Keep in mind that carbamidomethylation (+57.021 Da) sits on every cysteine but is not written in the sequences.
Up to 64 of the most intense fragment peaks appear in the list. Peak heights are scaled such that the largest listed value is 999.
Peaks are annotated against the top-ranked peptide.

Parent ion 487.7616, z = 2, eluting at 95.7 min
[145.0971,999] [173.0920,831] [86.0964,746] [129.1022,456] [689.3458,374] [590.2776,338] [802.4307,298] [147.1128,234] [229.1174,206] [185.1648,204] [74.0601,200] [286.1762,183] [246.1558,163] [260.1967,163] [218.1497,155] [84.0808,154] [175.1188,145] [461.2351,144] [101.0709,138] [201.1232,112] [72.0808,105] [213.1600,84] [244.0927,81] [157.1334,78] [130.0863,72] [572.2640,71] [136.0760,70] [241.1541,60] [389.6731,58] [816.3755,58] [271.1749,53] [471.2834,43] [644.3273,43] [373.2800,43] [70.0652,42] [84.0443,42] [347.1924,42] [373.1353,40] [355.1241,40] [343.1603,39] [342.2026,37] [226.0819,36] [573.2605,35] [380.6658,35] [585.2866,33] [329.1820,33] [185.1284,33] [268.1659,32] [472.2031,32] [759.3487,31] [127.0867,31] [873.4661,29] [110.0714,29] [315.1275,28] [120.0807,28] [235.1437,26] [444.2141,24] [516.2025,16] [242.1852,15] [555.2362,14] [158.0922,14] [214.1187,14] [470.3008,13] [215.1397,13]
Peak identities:
imm V	72.0808
a1	74.0601
imm E-H2O	84.0443
imm K-NH3	84.0808
imm L/I	86.0964
y1-H2O	129.1022
y1-NH3	130.0863
a2	145.0971
y1	147.1128
internal-AL-CO	157.1334
b2	173.0920
internal-AL	185.1284
internal-LV-CO	185.1648
y2-NH3	201.1232
internal-LV	213.1600
y2	218.1497
internal-EN-H2O	226.0819
internal-VE	229.1174
internal-EN	244.0927
b3-H2O	268.1659
b3	286.1762
internal-NEA	315.1275
y3-H2O	329.1820
internal-LVE	342.2026
internal-VEN	343.1603
y3	347.1924
internal-ENE-H2O	355.1241
internal-ENE	373.1353
y4	461.2351
internal-VENE	472.2031
y5-H2O	572.2640
y5	590.2776
y6	689.3458
y7	802.4307
y8	873.4661
Putative peptide: TALVENEAK (99%)
Monoisotopic mass: 973.5080 Da; Precursor mass error: +0.6 ppm; Matched intensity: 82%; Backbone bonds with an ion: 8 of 8; Source protein: Putative peptidyl-prolyl cis-trans isomerase HP_0175 (HP_0175, P56112); Residues: 88-96; Protein's organism: Helicobacter pylori; Observed mass: 973.509 Da; Order not shown by the fragments: none

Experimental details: Experimental condition: organism: Helicobacter pylori. Cleaved with trypsin.